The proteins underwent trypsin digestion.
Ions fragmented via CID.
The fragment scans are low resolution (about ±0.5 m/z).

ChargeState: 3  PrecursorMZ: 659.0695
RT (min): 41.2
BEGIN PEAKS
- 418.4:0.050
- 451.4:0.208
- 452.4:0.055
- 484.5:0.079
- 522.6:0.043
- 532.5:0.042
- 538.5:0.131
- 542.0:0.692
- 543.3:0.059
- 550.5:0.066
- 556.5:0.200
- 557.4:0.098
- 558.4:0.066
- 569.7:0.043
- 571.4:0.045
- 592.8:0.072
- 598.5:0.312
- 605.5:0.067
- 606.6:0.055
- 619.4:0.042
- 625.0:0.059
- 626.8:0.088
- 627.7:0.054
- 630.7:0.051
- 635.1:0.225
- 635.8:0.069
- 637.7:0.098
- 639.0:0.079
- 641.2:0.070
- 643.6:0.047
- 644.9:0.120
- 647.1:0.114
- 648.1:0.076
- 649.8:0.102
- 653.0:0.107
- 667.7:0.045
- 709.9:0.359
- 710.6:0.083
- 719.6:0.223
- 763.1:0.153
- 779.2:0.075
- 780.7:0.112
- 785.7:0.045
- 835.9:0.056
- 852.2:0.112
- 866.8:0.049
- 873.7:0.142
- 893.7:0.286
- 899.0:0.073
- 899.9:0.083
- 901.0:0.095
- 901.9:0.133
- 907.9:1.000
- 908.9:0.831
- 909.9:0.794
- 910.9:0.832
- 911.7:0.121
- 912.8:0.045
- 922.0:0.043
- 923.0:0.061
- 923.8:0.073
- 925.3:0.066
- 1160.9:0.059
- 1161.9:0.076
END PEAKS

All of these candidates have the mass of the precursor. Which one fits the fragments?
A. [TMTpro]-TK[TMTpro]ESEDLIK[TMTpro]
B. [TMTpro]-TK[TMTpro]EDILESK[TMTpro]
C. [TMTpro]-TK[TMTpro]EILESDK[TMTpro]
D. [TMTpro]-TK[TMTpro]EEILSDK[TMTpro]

Option: B; peptide: [TMTpro]-TK[TMTpro]EDILESK[TMTpro]. Count of matched b and y ions: 8 for A, 12 for B, 6 for C and 7 for D.

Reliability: confident
Matched peaks: 542.0 [b4²⁺], 598.5 [b5²⁺], 893.7 [y5], 719.6 [b7²⁺], 451.4 [y1], 763.1 [b8²⁺], 538.5 [y2], 780.7 [y4], 710.6 [b7-H2O²⁺], 452.4 [y1+i], 667.7 [y3], 785.7 [y8²⁺], 569.7 [y7²⁺]